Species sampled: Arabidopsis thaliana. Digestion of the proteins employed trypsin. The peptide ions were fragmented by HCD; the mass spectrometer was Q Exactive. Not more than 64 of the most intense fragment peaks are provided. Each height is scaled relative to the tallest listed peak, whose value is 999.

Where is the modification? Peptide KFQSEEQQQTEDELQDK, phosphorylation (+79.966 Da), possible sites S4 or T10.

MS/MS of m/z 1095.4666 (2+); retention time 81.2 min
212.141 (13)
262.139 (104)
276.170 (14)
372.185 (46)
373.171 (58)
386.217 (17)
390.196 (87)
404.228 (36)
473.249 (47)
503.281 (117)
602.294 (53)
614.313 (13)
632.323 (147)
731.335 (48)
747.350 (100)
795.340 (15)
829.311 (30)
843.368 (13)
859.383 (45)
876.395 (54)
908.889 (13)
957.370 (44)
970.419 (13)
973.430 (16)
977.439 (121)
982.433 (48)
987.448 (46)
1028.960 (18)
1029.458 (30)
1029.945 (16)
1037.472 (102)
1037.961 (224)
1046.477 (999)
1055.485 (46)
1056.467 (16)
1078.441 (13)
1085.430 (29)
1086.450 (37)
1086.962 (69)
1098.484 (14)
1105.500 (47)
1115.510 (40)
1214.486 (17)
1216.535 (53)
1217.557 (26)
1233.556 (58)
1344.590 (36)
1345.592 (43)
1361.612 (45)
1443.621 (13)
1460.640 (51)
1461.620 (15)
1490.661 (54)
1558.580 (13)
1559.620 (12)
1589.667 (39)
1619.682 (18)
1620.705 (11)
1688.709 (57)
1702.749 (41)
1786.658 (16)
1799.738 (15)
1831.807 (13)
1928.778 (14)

The peptide is KFQS[Phospho]EEQQQTEDELQDK; the site is S4. Looking at y8 at 977.439, y10 at 1233.556 and y12 at 1490.661, the match is with S4, not with T10.

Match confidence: firm, 99%
Matched peaks: 262.14 = y2; 276.17 = b2; 372.19 = y3-H2O; 373.17 = y3-NH3; 386.22 = b3-H2O; 390.20 = y3; 404.23 = b3; 473.25 = b4-H3PO4; 503.28 = y4; 602.29 = b5-H3PO4; 614.31 = y5-H2O; 632.32 = y5; 731.34 = b6-H3PO4; 747.35 = y6; 795.34 = b13-H3PO4^2; 829.31 = b6; 876.40 = y7; 908.89 = y15-H3PO4^2; 957.37 = b7; 973.43 = b16-H3PO4^2; 977.44 = y8; 982.43 = y16-H3PO4^2; 987.45 = b8-H3PO4; 1046.48 = precursor-H3PO4^2; 1085.43 = b8; 1086.45 = precursor-H2O^2; 1105.50 = y9; 1115.51 = b9-H3PO4; 1216.54 = y10-NH3; 1233.56 = y10; 1344.59 = y11-NH3; 1345.59 = b11-H3PO4; 1361.61 = y11; 1490.66 = y12; 1589.67 = b13-H3PO4; 1688.71 = y14-H3PO4; 1702.75 = b14-H3PO4; 1928.78 = b15